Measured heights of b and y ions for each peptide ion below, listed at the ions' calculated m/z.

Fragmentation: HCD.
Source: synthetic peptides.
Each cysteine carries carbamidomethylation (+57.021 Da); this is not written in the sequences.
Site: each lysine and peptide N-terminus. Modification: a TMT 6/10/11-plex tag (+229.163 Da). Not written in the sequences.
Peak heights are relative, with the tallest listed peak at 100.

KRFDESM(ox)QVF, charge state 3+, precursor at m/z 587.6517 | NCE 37
BEGIN PEAKS
* pic 166.086 intensité 45 y1
* pic 265.155 intensité 11 y2
* pic 372.268 intensité 4 b2++
* pic 445.802 intensité 2 b3++
* pic 503.316 intensité 73 b4++
* pic 567.837 intensité 32 b5++
* pic 587.428 intensité 13 b1
* pic 611.353 intensité 80 b6++
* pic 684.871 intensité 100 b7++
* pic 748.900 intensité 57 b8++
* pic 798.434 intensité 2 b9++
* pic 1221.699 intensité 1 b6
* pic 1368.735 intensité 2 b7
END PEAKS

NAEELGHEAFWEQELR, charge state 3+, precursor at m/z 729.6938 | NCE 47
BEGIN PEAKS
* pic 175.119 intensité 43 y1
* pic 288.203 intensité 34 y2
* pic 344.213 intensité 41 b1
* pic 415.250 intensité 40 b2
* pic 417.246 intensité 4 y3
* pic 490.754 intensité 10 b7++
* pic 544.293 intensité 76 b3
* pic 545.304 intensité 28 y4
* pic 555.275 intensité 10 b8++
* pic 590.793 intensité 4 b9++
* pic 673.335 intensité 100 b4
* pic 674.347 intensité 33 y5
* pic 786.419 intensité 29 b5
* pic 843.441 intensité 59 b6
* pic 860.426 intensité 7 y6
* pic 1007.495 intensité 5 y7
* pic 1078.532 intensité 7 y8
* pic 1207.574 intensité 4 y9
END PEAKS

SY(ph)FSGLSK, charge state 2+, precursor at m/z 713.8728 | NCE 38
BEGIN PEAKS
* pic 317.202 intensité 58 b1
* pic 376.276 intensité 75 y1
* pic 463.308 intensité 100 y2
* pic 560.232 intensité 32 b2
* pic 576.392 intensité 22 y3
* pic 633.413 intensité 56 y4
* pic 707.300 intensité 39 b3
* pic 720.445 intensité 66 y5
* pic 794.332 intensité 14 b4
* pic 851.354 intensité 29 b5
* pic 867.514 intensité 39 y6
* pic 964.438 intensité 34 b6
* pic 1051.470 intensité 14 b7
* pic 1110.543 intensité 12 y7
END PEAKS

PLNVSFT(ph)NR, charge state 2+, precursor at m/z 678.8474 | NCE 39
BEGIN PEAKS
* pic 175.119 intensité 76 y1
* pic 289.162 intensité 53 y2
* pic 327.223 intensité 7 b1
* pic 440.307 intensité 42 b2
* pic 554.350 intensité 100 b3
* pic 653.418 intensité 62 b4
* pic 740.450 intensité 62 b5
* pic 887.519 intensité 8 b6
END PEAKS

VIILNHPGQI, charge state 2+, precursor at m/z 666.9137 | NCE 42
BEGIN PEAKS
* pic 132.102 intensité 2 y1
* pic 260.160 intensité 9 y2
* pic 317.182 intensité 9 y3
* pic 329.239 intensité 72 b1
* pic 414.235 intensité 26 y4
* pic 442.323 intensité 100 b2
* pic 460.300 intensité 8 b6++
* pic 537.337 intensité 3 b8++
* pic 551.294 intensité 2 y5
* pic 555.407 intensité 97 b3
* pic 668.491 intensité 69 b4
* pic 782.534 intensité 73 b5
* pic 919.593 intensité 6 b6
END PEAKS

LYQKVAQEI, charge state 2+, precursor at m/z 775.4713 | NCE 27
BEGIN PEAKS
* pic 261.145 intensité 2 y2
* pic 343.254 intensité 22 b1
* pic 389.203 intensité 3 y3
* pic 460.240 intensité 2 y4
* pic 496.321 intensité 12 b4++
* pic 506.318 intensité 8 b2
* pic 545.855 intensité 30 b5++
* pic 581.373 intensité 32 b6++
* pic 604.348 intensité 2 y8++
* pic 634.376 intensité 5 b3
* pic 645.403 intensité 65 b7++
* pic 709.924 intensité 100 b8++
* pic 916.567 intensité 5 y6
* pic 991.634 intensité 3 b4
* pic 1044.625 intensité 6 y7
* pic 1090.703 intensité 3 b5
* pic 1161.740 intensité 5 b6
* pic 1207.688 intensité 11 y8
END PEAKS

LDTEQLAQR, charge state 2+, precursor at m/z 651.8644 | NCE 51
BEGIN PEAKS
* pic 175.119 intensité 88 y1
* pic 303.178 intensité 12 y2
* pic 343.254 intensité 33 b1
* pic 374.215 intensité 12 y3
* pic 458.281 intensité 100 b2
* pic 487.299 intensité 7 y4
* pic 559.329 intensité 46 b3
* pic 615.357 intensité 8 y5
* pic 688.371 intensité 54 b4
* pic 744.400 intensité 3 y6
* pic 816.430 intensité 20 b5
* pic 845.448 intensité 8 y7
* pic 929.514 intensité 1 b6
* pic 960.474 intensité 1 y8
END PEAKS

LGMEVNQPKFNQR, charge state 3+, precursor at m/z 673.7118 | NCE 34
BEGIN PEAKS
* pic 175.119 intensité 41 y1
* pic 303.178 intensité 9 y2
* pic 343.254 intensité 40 b1
* pic 400.276 intensité 38 b2
* pic 417.220 intensité 10 y3
* pic 509.803 intensité 19 y6++
* pic 531.316 intensité 40 b3
* pic 564.289 intensité 14 y4
* pic 573.833 intensité 3 y7++
* pic 630.854 intensité 6 y8++
* pic 660.359 intensité 100 b4
* pic 680.388 intensité 9 y9++
* pic 728.423 intensité 5 b9++
* pic 744.910 intensité 3 y10++
* pic 759.427 intensité 34 b5
* pic 810.430 intensité 3 y11++
* pic 838.941 intensité 14 y12++
* pic 858.979 intensité 5 b11++
* pic 873.470 intensité 33 b6
* pic 921.547 intensité 5 y5
* pic 923.008 intensité 11 b12++
* pic 1018.600 intensité 41 y6
* pic 1098.582 intensité 4 b8
* pic 1146.658 intensité 7 y7
* pic 1260.701 intensité 14 y8
* pic 1359.769 intensité 8 y9
* pic 1488.812 intensité 4 y10
END PEAKS

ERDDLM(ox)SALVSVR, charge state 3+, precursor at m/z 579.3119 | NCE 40
BEGIN PEAKS
* pic 175.119 intensité 42 y1
* pic 258.161 intensité 6 b2++
* pic 274.187 intensité 5 y2
* pic 287.190 intensité 1 y5++
* pic 315.674 intensité 21 b3++
* pic 361.219 intensité 14 y3
* pic 373.188 intensité 100 b4++
* pic 429.730 intensité 8 b5++
* pic 460.288 intensité 20 y4
* pic 503.247 intensité 3 b6++
* pic 546.763 intensité 5 b7++
* pic 573.372 intensité 19 y5
* pic 582.282 intensité 10 b8++
* pic 630.341 intensité 3 b3
* pic 638.824 intensité 7 b9++
* pic 644.409 intensité 19 y6
* pic 688.358 intensité 2 b10++
* pic 731.441 intensité 25 y7
* pic 745.368 intensité 6 b4
* pic 858.452 intensité 3 b5
* pic 878.476 intensité 2 y8
* pic 1163.556 intensité 1 b8
END PEAKS

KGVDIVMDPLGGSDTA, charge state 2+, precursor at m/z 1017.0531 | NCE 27
BEGIN PEAKS
* pic 191.103 intensité 2 y2
* pic 450.183 intensité 1 y5
* pic 507.205 intensité 8 y6
* pic 587.428 intensité 4 b1
* pic 620.289 intensité 2 y7
* pic 658.886 intensité 100 b8++
* pic 707.412 intensité 11 b9++
* pic 717.341 intensité 51 y8
* pic 743.518 intensité 3 b3
* pic 763.954 intensité 22 b10++
* pic 792.465 intensité 14 b11++
* pic 820.976 intensité 12 b12++
* pic 832.368 intensité 7 y9
* pic 858.545 intensité 13 b4
* pic 864.492 intensité 11 b13++
* pic 922.005 intensité 31 b14++
* pic 963.409 intensité 2 y10
* pic 971.629 intensité 7 b5
* pic 972.529 intensité 15 b15++
* pic 1062.477 intensité 1 y11
* pic 1070.697 intensité 11 b6
* pic 1175.561 intensité 2 y12
* pic 1201.738 intensité 9 b7
* pic 1316.765 intensité 33 b8
* pic 1526.902 intensité 3 b10
END PEAKS